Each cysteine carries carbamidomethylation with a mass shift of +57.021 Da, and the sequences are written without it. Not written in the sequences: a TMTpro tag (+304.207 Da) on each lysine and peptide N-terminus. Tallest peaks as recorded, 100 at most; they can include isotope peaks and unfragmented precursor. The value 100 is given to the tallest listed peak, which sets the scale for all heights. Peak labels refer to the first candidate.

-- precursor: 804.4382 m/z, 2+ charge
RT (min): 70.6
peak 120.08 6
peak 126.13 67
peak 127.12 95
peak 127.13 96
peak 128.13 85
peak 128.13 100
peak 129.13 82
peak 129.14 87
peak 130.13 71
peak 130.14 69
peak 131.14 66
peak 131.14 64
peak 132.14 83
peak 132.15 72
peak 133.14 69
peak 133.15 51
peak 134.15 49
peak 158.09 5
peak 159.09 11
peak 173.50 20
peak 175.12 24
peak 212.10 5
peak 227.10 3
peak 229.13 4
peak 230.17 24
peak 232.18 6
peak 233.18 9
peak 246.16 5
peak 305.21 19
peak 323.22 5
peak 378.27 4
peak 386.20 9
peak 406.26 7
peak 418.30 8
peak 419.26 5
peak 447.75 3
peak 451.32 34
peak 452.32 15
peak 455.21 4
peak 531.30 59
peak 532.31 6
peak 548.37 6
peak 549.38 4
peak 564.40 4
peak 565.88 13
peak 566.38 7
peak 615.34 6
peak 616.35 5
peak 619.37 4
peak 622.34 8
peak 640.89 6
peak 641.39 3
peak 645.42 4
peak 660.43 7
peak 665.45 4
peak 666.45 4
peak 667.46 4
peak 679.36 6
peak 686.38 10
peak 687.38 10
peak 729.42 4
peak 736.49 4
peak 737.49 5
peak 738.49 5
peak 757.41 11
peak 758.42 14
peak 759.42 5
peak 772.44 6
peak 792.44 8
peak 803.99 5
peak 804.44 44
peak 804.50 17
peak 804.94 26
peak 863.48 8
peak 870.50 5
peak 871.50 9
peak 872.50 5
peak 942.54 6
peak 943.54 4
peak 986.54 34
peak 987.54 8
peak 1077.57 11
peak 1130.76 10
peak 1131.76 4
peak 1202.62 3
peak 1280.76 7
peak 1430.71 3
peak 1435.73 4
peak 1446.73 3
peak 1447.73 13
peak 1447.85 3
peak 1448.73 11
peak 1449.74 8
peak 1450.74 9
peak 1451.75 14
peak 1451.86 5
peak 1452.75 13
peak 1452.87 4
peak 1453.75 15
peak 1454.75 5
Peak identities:
126.13 reporter
127.12 reporter
127.13 reporter
128.13 reporter
128.13 reporter
129.13 reporter
129.14 reporter
130.13 reporter
130.14 reporter
131.14 reporter
131.14 reporter
132.14 reporter
132.15 reporter
133.14 reporter
133.15 reporter
134.15 reporter
158.09 y1-NH3
159.09 imm. W
175.12 y1
229.13 y2-NH3
246.16 y2
305.21 tag ion
378.27 a1
406.26 b1
531.30 y4
532.31 y4+i
622.34 b3
679.36 b4
792.44 b5
804.44 prec(2+)
804.94 prec(2+)+i
863.48 b6
986.54 y9
987.54 y9+i
1077.57 b8
1202.62 y11
Ranking: {"TTDGLAVDWVAR": "secure"}
Molecular formula: C65[13C]7H115N17[15N]2O22
Precursor error: -1.3 ppm
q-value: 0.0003
Protein's organism: Rattus norvegicus
Precursor neutral mass: 1606.862 Da
Order taken from the database: T2-D3, V7-D8, W9-V10

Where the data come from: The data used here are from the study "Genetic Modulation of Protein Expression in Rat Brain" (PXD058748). The sample under study is from Rattus norvegicus. The sample: material: whole brain. Cleavage enzyme: trypsin. How were the spectra acquired? On Orbitrap Fusion, using HCD.